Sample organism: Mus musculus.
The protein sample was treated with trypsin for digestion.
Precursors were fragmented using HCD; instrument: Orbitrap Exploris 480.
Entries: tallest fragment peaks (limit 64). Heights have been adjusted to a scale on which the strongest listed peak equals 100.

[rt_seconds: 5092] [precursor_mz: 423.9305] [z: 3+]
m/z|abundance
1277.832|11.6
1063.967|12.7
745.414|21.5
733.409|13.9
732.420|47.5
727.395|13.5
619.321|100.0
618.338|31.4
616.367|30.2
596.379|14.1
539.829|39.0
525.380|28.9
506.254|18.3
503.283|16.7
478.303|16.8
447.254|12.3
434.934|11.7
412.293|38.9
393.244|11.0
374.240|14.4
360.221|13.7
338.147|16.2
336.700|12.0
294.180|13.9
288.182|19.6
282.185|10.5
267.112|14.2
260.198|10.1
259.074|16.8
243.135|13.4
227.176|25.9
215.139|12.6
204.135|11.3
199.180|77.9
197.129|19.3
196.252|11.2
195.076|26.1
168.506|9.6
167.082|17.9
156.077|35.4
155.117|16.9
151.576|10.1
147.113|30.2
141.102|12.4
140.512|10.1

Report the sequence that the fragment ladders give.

The precursor ion at m/z 423.9305 carries charge 3+, so its neutral mass is 1268.770 Da.

Reading from the C-terminal end, the y series starts at water plus a proton (19.018):
y1 147.113: +128.095 = K
y2 260.198: +113.085 = L/I
y3 374.240: +114.042 = N
y4 503.283: +129.043 = E
y5 616.367: +113.084 = L/I
y6 745.414: +129.047 = E
Gap between the last y ion and the whole peptide (MH+): 524.36 = residues not identified by this step

b fragments, read from the N-terminus, starting with one proton (1.007):
b? 412.293: +411.286 = residues not identified by this step
b? 525.380: +113.087 = L/I

So far the sequence reads <411.286>LELENLK, with masses in place of the unread parts. L is written for L/I.

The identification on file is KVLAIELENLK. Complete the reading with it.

411.286 = KVLA (calculated 411.285)
Whole peptide: calculated 1268.770 Da, measured 1268.770.

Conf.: very strong
Peaks accounted for:
mz,ion
147.113,y1
260.198,y2
374.240,y3
412.293,b4
503.283,y4
525.380,b5
616.367,y5
727.395,y6-H2O
745.414,y6